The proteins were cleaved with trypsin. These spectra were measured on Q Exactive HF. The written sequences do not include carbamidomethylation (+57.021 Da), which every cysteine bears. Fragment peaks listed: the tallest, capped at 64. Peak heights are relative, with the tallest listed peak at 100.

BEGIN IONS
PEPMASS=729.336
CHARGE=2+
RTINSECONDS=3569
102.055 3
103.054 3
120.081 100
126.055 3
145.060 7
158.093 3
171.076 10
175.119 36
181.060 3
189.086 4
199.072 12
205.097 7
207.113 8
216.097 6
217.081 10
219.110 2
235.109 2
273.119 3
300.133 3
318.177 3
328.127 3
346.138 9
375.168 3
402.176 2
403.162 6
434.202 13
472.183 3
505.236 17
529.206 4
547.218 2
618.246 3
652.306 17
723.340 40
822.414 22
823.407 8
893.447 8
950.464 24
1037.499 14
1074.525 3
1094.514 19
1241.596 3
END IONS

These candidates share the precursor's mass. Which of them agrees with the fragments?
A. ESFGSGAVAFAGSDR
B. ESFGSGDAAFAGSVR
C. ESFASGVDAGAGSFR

Option A. Totals of matched b and y ions: 12 for A, 7 for B and 4 for C.

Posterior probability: 0.99
Peak assignments:
- 102.055: a1
- 120.081: Imm-F
- 145.060: internal GS
- 158.093: y1-NH3
- 175.119: y1
- 189.086: a2
- 199.072: b2-H2O
- 205.097: internal FG
- 207.113: internal SF-CO
- 216.097: internal SGA
- 217.081: b2
- 235.109: internal SF
- 273.119: y2-NH3
- 346.138: b3-H2O
- 403.162: b4-H2O
- 434.202: y4
- 505.236: y5
- 547.218: b6-H2O
- 618.246: b7-H2O
- 652.306: y6
- 723.340: y7
- 822.414: y8
- 893.447: y9
- 950.464: y10
- 1037.499: y11
- 1094.514: y12
- 1241.596: y13